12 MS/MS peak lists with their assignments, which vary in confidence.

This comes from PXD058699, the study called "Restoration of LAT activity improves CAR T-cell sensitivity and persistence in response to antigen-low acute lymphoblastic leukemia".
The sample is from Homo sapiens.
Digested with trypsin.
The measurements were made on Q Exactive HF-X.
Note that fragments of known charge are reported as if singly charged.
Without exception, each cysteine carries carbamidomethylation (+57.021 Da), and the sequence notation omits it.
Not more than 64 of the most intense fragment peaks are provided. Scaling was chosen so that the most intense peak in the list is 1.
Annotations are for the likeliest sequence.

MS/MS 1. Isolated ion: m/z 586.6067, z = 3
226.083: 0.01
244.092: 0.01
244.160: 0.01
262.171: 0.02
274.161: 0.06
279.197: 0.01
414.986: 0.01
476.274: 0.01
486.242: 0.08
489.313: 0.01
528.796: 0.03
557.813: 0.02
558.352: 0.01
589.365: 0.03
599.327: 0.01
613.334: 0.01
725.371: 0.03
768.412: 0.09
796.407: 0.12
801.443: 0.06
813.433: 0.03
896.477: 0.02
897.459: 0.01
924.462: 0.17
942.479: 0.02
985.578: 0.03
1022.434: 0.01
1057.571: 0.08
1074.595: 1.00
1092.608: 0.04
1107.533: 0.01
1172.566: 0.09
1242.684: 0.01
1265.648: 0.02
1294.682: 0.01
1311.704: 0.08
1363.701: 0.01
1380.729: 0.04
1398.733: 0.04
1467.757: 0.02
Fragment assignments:
985.58 y9
557.81 y10²⁺
1242.68 y11
613.33 y11-NH3²⁺
1311.70 y12-H3PO4
1398.73 y13-H3PO4
244.09 b3-H2O
Top hit: SSSSS[+79.9663]QESLNRPLSAK
Posterior probability: 0.30
Other candidates: SSS[+79.9663]SSQESLNRPLSAK [0.15]; SSSS[+79.9663]SQESLNRPLSAK [0.15]; S[+79.9663]SSSSQESLNRPLSAK [0.15]
These differ only in where the modification sits.

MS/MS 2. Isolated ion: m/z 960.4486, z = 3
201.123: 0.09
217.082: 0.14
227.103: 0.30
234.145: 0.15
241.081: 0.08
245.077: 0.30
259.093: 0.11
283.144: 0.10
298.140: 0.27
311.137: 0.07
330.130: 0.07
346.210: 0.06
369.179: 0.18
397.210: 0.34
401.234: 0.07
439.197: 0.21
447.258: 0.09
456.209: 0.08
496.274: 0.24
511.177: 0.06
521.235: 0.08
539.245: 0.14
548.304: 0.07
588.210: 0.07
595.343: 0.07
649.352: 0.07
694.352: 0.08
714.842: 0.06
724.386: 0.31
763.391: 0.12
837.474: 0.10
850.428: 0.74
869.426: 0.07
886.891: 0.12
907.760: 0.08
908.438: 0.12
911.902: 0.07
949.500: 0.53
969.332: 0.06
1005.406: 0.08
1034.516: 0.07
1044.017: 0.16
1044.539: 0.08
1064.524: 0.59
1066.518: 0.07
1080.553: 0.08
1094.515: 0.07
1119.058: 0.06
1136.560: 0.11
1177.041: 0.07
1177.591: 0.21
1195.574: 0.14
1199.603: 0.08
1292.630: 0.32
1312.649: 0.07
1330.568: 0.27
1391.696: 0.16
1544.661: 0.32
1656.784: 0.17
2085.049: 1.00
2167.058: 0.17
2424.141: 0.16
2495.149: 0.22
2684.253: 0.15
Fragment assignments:
346.21 y3
447.26 y4
548.30 y5
649.35 y6
763.39 y7
850.43 y8
949.50 y9
1064.52 y10
1177.59 y11
1292.63 y12
1391.70 y13
2085.05 y19
1177.04 y21²⁺
2424.14 y22
2495.15 y23
907.76 y25³⁺
456.21 b5
1034.52 y19-NH3²⁺
227.10 PE internal
298.14 PEA internal
330.13 DVD internal
369.18 PEAA internal
694.35 PRDPID internal
Top hit: ASPEAAST[+79.9663]PRDPIDVDLDVSNTTTAQK
Posterior probability: 0.60
Other candidates: ASPEAAS[+79.9663]TPRDPIDVDLDVSNTTTAQK [0.35]
These differ only in where the modification sits.

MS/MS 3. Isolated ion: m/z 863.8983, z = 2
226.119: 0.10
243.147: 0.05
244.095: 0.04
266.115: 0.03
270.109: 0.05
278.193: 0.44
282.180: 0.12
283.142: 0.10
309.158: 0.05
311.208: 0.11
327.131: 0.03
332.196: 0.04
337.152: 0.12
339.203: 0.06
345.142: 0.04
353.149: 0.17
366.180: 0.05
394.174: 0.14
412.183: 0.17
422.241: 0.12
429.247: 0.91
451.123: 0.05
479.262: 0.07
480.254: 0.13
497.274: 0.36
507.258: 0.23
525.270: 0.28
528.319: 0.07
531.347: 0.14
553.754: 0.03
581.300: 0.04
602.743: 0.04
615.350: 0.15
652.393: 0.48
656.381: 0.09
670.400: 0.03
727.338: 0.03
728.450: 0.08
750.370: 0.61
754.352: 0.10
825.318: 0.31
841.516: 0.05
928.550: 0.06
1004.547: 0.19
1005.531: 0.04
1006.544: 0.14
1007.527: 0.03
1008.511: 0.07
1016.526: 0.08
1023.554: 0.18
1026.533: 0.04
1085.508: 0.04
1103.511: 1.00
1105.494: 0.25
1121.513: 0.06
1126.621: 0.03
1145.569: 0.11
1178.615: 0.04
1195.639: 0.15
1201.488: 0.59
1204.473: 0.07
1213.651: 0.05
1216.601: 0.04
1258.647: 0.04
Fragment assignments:
332.20 y3
429.25 y4
528.32 y5
615.35 y6
841.52 y8
928.55 y9
345.14 b4
1126.62 y11-H3PO4
1213.65 y12-H3PO4
270.11 b3-H2O
327.13 b4-H2O
Top hit: ASEGASS[+79.9663]ESLLSVPGQK
Posterior probability: 0.45
Other candidates: ASEGAS[+79.9663]SESLLSVPGQK [0.45]; ASEGASSES[+79.9663]LLSVPGQK [0.10]
These differ only in where the modification sits.

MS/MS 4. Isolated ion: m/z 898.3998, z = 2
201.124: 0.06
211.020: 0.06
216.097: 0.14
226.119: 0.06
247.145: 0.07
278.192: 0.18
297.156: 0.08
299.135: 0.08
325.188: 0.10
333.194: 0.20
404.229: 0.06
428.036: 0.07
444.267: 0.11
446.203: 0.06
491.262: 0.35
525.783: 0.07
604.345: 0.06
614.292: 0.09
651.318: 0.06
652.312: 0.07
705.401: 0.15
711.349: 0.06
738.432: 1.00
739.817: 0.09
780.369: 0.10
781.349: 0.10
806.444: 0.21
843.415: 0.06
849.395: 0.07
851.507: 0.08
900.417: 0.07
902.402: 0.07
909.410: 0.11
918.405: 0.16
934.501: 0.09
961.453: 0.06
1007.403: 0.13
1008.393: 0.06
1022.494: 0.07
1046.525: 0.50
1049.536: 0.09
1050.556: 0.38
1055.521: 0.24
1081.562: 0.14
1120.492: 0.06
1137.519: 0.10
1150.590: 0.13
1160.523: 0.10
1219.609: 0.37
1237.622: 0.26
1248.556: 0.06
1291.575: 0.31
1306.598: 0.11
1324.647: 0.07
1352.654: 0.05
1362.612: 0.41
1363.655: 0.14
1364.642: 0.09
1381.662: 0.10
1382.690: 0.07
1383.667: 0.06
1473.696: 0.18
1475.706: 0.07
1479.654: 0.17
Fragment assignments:
333.19 y2
404.23 y3
491.26 y4
604.35 y5
705.40 y6
806.44 y7
934.50 y8
1081.56 y9
1248.56 y10
1479.65 y13
1150.59 y10-H3PO4
1237.62 y11-H3PO4
1324.65 y12-H3PO4
1381.66 y13-H3PO4
299.14 b3-H2O
Top hit: TSQGSSS[+79.9663]FQTTLSAWK
Posterior probability: 0.95
Other candidates: -
Error: +1.4 ppm | Explained intensity: 23% | Backbone bonds with an ion: 10 of 15

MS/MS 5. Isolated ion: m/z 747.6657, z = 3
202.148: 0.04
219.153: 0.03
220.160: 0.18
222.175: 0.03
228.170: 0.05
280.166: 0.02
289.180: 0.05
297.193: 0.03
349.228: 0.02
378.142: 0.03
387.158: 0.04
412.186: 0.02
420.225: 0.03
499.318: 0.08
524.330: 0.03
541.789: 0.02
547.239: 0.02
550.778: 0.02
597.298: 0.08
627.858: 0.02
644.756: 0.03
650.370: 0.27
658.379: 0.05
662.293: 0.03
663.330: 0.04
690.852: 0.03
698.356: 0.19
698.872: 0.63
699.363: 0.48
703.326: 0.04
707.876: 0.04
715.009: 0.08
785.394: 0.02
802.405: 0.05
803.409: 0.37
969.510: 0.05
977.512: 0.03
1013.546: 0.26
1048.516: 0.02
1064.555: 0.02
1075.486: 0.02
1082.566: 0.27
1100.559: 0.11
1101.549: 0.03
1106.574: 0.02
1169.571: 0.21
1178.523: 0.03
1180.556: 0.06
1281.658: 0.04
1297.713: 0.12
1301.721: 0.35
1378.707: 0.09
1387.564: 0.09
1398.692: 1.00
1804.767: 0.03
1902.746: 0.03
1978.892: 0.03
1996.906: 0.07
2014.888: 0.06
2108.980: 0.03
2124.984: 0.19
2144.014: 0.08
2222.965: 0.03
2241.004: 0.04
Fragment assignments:
1902.75 y18
969.51 b9
1106.57 b10
597.30 b11²⁺
1804.77 y18-H3PO4
2014.89 y20-H3PO4
1996.91 b20-H3PO4
715.01 precursor-H3PO4³⁺
Top hit: KPLTTSGFHHSEEGTSSSGS[+79.9663]K
Posterior probability: 0.20
Other candidates: KPLTTSGFHHSEEGTSSS[+79.9663]GSK [0.20]; KPLTTSGFHHSEEGTS[+79.9663]SSGSK [0.15]; KPLTTSGFHHSEEGTSS[+79.9663]SGSK [0.15]
These differ only in where the modification sits.

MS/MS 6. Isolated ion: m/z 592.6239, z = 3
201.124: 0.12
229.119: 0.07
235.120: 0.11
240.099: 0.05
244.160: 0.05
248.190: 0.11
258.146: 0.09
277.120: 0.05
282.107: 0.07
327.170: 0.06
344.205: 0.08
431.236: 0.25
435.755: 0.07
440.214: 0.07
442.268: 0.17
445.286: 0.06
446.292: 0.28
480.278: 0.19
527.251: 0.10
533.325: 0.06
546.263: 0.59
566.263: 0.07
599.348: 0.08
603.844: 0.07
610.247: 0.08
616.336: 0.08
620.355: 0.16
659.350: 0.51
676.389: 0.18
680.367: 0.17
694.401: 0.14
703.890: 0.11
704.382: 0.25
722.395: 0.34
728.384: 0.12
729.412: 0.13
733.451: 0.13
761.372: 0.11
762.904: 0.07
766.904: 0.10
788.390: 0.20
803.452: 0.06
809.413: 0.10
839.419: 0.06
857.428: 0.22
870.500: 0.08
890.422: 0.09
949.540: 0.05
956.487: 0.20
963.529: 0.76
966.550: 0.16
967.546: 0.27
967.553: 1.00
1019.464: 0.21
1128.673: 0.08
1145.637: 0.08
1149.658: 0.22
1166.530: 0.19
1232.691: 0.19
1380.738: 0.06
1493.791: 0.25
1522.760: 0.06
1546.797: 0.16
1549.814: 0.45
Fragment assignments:
442.27 y4
616.34 y6
729.41 y7
963.53 y9
258.15 b3
1145.64 y11-H2O
327.17 b4-H3PO4
Top hit: LGSS[+79.9663]STSIPHLSSPPTK
Posterior probability: 0.30
Other candidates: LGSSSTS[+79.9663]IPHLSSPPTK [0.25]; LGSSS[+79.9663]TSIPHLSSPPTK [0.15]; LGS[+79.9663]SSTSIPHLSSPPTK [0.10]
These differ only in where the modification sits.

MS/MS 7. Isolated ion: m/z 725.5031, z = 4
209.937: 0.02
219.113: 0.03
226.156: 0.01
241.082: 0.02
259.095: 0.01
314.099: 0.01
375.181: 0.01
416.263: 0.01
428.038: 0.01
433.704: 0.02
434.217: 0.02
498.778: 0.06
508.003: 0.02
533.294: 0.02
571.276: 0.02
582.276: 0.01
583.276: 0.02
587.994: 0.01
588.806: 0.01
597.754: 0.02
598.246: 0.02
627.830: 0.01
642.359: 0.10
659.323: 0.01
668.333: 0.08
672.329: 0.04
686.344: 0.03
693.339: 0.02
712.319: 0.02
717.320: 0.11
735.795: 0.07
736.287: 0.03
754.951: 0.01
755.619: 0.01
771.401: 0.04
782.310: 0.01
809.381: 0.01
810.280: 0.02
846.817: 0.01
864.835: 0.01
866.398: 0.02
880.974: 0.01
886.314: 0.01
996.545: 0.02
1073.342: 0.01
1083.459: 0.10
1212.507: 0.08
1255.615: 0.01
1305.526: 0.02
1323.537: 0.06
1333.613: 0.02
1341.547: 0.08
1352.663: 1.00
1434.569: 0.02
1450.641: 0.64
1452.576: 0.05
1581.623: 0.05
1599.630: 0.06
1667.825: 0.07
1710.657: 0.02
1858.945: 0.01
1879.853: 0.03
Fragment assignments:
434.22 y3
571.28 y4
672.33 y5
809.38 y6
866.40 y7
433.70 y7²⁺
1083.46 y9
1212.51 y10
1341.55 y11
735.80 y12²⁺
1599.63 y13
864.84 y14²⁺
219.11 b2
597.75 y10-H2O²⁺
598.25 y10-NH3²⁺
1323.54 y11-H2O
1452.58 y12-H2O
1581.62 y13-H2O
1710.66 y14-H2O
1073.34 b10-H3PO4
Top hit: AFGES[+79.9663]S[+79.9663]TESDEEEEEGCGHTHCVR
Posterior probability: 0.20
Other candidates: AFGES[+79.9663]STES[+79.9663]DEEEEEGCGHTHCVR [0.20]; AFGESS[+79.9663]TES[+79.9663]DEEEEEGCGHTHCVR [0.15]; AFGES[+79.9663]ST[+79.9663]ESDEEEEEGCGHTHCVR [0.15]
These differ only in where the modification sits.

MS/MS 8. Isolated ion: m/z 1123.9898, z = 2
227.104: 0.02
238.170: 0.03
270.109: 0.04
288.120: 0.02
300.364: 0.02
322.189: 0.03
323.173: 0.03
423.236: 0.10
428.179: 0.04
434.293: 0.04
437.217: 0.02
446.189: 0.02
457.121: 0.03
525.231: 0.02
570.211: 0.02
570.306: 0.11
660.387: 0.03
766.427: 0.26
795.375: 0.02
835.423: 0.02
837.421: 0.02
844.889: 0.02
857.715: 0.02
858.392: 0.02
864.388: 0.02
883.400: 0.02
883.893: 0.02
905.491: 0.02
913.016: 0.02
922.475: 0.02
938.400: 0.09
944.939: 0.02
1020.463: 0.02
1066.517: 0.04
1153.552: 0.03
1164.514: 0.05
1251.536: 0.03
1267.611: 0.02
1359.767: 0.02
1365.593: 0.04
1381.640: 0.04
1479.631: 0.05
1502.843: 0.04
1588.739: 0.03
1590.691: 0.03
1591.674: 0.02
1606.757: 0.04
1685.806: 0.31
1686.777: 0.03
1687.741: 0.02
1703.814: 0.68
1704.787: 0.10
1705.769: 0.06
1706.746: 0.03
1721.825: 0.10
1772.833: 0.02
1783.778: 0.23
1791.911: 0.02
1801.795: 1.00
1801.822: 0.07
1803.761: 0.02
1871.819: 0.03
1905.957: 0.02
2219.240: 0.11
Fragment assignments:
322.19 y2
423.24 y3
570.31 y4
766.43 y6
1020.46 y8
1164.51 y10
1251.54 y11
1365.59 y12
1479.63 y13
1801.80 y16
288.12 b3
446.19 b5
922.48 y8-H3PO4
1267.61 y12-H3PO4
1606.76 y15-H3PO4
1703.81 y16-H3PO4
1783.78 y16-H2O
270.11 b3-H2O
428.18 b5-H2O
525.23 b6-H2O
864.39 b9-H2O
323.17 PPQ internal
437.22 PPQN internal
Top hit: GTEASPPQNNSGSSS[+79.9663]PVFTFR
Posterior probability: 0.80
Other candidates: GTEASPPQNNSGSS[+79.9663]SPVFTFR [0.15]
These differ only in where the modification sits.

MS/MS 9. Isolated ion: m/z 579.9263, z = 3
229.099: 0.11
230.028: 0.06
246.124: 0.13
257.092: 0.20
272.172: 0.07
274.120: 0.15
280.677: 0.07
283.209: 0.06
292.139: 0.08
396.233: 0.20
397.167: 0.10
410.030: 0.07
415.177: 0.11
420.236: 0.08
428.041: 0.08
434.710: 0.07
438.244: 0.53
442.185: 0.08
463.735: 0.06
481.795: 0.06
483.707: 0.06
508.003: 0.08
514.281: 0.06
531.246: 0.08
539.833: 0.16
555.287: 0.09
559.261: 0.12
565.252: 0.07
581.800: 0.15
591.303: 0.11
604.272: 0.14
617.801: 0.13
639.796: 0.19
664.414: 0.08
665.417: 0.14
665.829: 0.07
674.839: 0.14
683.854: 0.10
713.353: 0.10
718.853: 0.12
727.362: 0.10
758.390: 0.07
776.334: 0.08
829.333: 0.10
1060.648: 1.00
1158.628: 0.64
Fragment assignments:
438.24 y4
829.33 y7
415.18 y7²⁺
483.71 y8²⁺
604.27 y11²⁺
639.80 y12²⁺
776.33 y14²⁺
274.12 b2
531.25 b4
420.24 y4-H2O
434.71 y8-H3PO4²⁺
555.29 y11-H3PO4²⁺
683.85 y13-H3PO4²⁺
727.36 y14-H3PO4²⁺
442.19 b3-H2O
246.12 a2
292.14 PGH internal
Top hit: WSWAGALHHSS[+79.9663]PGHK
Posterior probability: 0.90
Other candidates: WSWAGALHHS[+79.9663]SPGHK [0.10]
These differ only in where the modification sits.
Error: -0.1 ppm | Explained intensity: 33% | Backbone bonds with an ion: 7 of 14

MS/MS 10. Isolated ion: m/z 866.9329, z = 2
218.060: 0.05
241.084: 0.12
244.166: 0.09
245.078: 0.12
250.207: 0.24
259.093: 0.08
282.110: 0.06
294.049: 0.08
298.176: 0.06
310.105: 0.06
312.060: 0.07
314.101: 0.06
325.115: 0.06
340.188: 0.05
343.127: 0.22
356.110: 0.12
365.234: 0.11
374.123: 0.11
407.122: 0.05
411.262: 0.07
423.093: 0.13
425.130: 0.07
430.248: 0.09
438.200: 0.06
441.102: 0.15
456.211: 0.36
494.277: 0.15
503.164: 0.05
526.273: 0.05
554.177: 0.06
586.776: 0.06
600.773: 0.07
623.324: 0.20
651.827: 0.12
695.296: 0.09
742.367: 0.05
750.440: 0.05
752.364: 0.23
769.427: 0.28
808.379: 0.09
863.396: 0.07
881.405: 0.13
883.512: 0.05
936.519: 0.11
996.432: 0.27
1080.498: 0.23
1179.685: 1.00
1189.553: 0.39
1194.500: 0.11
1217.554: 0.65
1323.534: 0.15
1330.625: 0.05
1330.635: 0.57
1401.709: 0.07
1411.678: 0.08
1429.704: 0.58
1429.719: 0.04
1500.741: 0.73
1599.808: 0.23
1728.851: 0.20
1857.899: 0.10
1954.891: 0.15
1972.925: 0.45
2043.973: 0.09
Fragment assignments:
244.17 y2
430.25 y3
769.43 y6
1179.69 y10
312.06 b3
441.10 b4
554.18 b5
294.05 b3-H2O
343.13 b4-H3PO4
423.09 b4-H2O
456.21 b5-H3PO4
298.18 LPS internal
340.19 ELP internal
411.26 LPSI internal
623.32 PEIWP internal
Top hit: S[+79.9663]GSELPSILPEIWPK
Posterior probability: 0.85
Other candidates: SGS[+79.9663]ELPSILPEIWPK [0.05]
These differ only in where the modification sits.
Error: +1.6 ppm | Explained intensity: 27% | Backbone bonds with an ion: 6 of 14

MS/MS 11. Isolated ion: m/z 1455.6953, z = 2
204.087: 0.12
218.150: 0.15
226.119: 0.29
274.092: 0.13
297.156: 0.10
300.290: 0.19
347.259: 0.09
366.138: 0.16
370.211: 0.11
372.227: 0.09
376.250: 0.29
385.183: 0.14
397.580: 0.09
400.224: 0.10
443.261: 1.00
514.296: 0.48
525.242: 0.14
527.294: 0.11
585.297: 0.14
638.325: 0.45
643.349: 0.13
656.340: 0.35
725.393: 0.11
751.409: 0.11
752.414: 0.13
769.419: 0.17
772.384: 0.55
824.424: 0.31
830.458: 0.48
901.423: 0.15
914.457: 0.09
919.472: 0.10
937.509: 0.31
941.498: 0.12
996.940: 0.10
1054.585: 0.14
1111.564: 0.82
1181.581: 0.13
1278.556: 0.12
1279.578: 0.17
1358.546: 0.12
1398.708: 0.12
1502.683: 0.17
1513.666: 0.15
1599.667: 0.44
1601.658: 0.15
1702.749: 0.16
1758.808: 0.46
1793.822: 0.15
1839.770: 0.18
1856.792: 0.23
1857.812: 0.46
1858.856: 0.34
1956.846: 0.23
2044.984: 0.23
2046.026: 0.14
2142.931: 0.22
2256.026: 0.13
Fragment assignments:
218.15 y2
443.26 y4
514.30 y5
643.35 y6
772.38 y7
901.42 y8
1111.56 y10
1278.56 y11
1599.67 y14
1856.79 y17
400.22 b4
585.30 b6
656.34 b7
769.42 b8
1054.59 b11
1758.81 y17-H3PO4
1839.77 y17-NH3
638.33 b7-H2O
751.41 b8-H2O
937.51 b10-H2O
372.23 a4
226.12 PQ internal
297.16 APQ internal
370.21 GQAI internal
385.18 AQGQ internal
Top hit: LSAQGQAISVVGSLSSM[+15.9949]S[+79.9663]PLEEEAPQAK
Posterior probability: 0.95
Other candidates: -
Error: +1.1 ppm | Explained intensity: 55% | Backbone bonds with an ion: 14 of 27

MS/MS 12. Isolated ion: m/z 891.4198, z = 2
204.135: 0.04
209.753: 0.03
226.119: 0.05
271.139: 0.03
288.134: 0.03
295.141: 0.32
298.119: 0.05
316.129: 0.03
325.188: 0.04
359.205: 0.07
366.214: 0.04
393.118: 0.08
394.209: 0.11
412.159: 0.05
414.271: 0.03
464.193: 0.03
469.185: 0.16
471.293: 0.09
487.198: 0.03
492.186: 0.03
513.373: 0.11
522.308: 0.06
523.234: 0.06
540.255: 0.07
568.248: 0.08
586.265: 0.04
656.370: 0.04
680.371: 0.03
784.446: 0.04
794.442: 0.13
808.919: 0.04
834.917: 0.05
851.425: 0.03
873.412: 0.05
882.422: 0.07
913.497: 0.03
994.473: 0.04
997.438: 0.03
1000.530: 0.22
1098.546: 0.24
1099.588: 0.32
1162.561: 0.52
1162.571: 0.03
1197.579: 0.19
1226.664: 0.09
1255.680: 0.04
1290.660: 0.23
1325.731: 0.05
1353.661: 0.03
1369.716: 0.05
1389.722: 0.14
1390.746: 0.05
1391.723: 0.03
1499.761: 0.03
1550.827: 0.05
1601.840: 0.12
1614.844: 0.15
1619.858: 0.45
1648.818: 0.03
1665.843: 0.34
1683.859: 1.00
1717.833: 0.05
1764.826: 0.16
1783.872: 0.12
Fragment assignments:
204.14 y2
414.27 y4
471.29 y5
994.47 y10
1162.56 y12
1290.66 y13
1389.72 y14
1614.84 y16
393.12 b3
492.19 b4
1226.66 y13-CH4SO
1325.73 y14-CH4SO
1499.76 y15-H2O
295.14 b3-H3PO4
394.21 b4-H3PO4
522.31 b5-H3PO4
464.19 a4
882.42 precursor-H2O²⁺
325.19 PQV internal
Top hit: S[+79.9663]PQVKPASTM[+15.9949]GMGPLGK
Posterior probability: 0.50
Other candidates: S[+79.9663]PQVKPASTMGM[+15.9949]GPLGK [0.50]
These differ only in where the modification sits.